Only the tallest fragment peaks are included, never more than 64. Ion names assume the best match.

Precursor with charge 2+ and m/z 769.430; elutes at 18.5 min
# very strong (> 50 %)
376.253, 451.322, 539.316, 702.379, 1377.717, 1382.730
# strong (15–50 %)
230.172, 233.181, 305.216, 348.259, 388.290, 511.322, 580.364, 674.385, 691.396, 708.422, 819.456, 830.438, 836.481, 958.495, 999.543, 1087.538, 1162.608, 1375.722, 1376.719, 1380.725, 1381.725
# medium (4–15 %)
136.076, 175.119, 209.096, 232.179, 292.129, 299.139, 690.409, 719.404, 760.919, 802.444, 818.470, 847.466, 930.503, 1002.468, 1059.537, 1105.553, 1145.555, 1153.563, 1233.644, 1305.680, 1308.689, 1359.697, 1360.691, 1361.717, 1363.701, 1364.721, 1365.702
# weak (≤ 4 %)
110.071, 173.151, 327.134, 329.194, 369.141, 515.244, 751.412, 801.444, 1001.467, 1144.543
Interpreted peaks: 451.322 [y1] | 580.364 [y2] | 708.422 [y3] | 836.481 [y4] | 999.543 [y5] | 1162.608 [y6] | 376.253 [b1] | 539.316 [b2] | 702.379 [b3] | 830.438 [b4] | 958.495 [b5] | 1087.538 [b6] | 690.409 [y3-H2O] | 691.396 [y3-NH3] | 818.470 [y4-H2O] | 819.456 [y4-NH3] | 348.259 [a1] | 511.322 [a2] | 674.385 [a3] | 802.444 [a4] | 930.503 [a5] | 760.919 [parent-NH3 2+] | 292.129 [int YQ] | 299.139 [int YY-CO] | 327.134 [int YY] | 136.076 [immonium Y] | 305.216 [cleaved tag]
Leading candidate: (+304.21)-AYYQQEK(+304.21) - high
Explained intensity: 60%
Bond coverage: 6 of 6
From protein: DNA-directed RNA polymerase I subunit RPA1 (POLR1A, O95602)
Observed mass: 1536.845 Da
Order not fixed by the main ion series: none

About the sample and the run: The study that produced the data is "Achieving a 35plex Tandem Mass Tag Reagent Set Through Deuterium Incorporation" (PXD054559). Sampled organism(s): Homo sapiens. The sample: material: cells. Protease: trypsin. Fragmentation used: HCD.